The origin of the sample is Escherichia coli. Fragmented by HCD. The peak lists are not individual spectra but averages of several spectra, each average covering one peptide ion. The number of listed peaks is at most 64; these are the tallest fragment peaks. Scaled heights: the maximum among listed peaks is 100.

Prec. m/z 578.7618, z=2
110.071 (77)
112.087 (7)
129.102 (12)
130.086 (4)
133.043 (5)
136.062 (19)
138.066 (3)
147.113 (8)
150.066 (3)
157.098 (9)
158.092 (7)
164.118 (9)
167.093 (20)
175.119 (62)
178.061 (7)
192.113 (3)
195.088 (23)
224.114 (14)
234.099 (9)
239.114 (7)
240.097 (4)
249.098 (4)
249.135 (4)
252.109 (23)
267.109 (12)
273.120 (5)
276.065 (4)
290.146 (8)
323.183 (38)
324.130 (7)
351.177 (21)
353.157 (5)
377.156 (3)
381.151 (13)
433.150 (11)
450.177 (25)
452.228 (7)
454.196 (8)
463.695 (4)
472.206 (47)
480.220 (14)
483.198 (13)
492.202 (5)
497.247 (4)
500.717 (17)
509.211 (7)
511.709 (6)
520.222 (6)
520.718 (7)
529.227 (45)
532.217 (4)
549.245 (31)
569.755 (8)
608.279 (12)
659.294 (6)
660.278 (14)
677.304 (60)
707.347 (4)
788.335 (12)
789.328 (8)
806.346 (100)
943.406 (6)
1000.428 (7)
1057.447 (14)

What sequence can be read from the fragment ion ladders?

With m/z 578.7618 and charge 2+, the precursor has a neutral mass of 1155.509 Da.

y ions read from the C-terminal end; the starting point is water plus a proton (19.018):
y1 175.119: +156.101 = R
y2 290.146: +115.027 = D
y ion 450.177: +160.031 = a mass that would fit C + G
y ion 549.245: +99.068 = V
y ion 677.304: +128.059 = Q
y ion 806.346: +129.042 = E
y ion 943.406: +137.060 = H
y ion 1000.428: +57.022 = G
y ion 1057.447: +57.019 = G
Delta mass, final y ion to intact peptide (MH+): 99.07 = V

b series, read from the N-terminus, starting from a proton (1.007):
b ion 157.098: +156.091 = a mass that would fit R, or G + V
b ion 351.177: +194.079 = a mass that would fit G + H
b ion 480.220: +129.043 = E
b ion 608.279: +128.059 = Q
b ion 707.347: +99.068 = V
Step from the final b ion to the whole peptide (MH+ - H2O): 431.16 = an unresolved gap

Together the steps give VGGHEQV[160.031]DR, with each open stretch written as its mass.

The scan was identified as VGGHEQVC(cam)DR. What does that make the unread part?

The gap of 160.031 is C(cam), calculated 160.031.
Total: 1155.509 Da calculated, 1155.509 Da from the precursor.

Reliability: almost certain
Annotation: immonium H 110.071, immonium R-NH3 112.087, a2 129.102, immonium C(cam) 133.043, b2 157.098, y1-NH3 158.092, internal-GH-CO 167.093, y1 175.119, internal-GH 195.088, internal-HE-CO 239.114, internal-HE-H2O 249.098, internal-GGH 252.109, internal-HE 267.109, y2-NH3 273.120, internal-C(cam)D 276.065, y2 290.146, a4 323.183, internal-GHE 324.130, b4 351.177, internal-GGHE 381.151, y3-NH3 433.150, y3 450.177, a5 452.228, y7-NH3++ 463.695, y7++ 472.206, b5 480.220, b9-NH3++ 483.198, y8-NH3++ 492.202, y8++ 500.717, y9-H2O++ 520.222, y9-NH3++ 520.718, y9++ 529.227, y4-NH3 532.217, y4 549.245, parent-H2O++ 569.755, b6 608.279, y5-H2O 659.294, y5-NH3 660.278, y5 677.304, b7 707.347, y6-H2O 788.335, y6-H2O isotope 789.328, y6 806.346, y7 943.406, y8 1000.428, y9 1057.447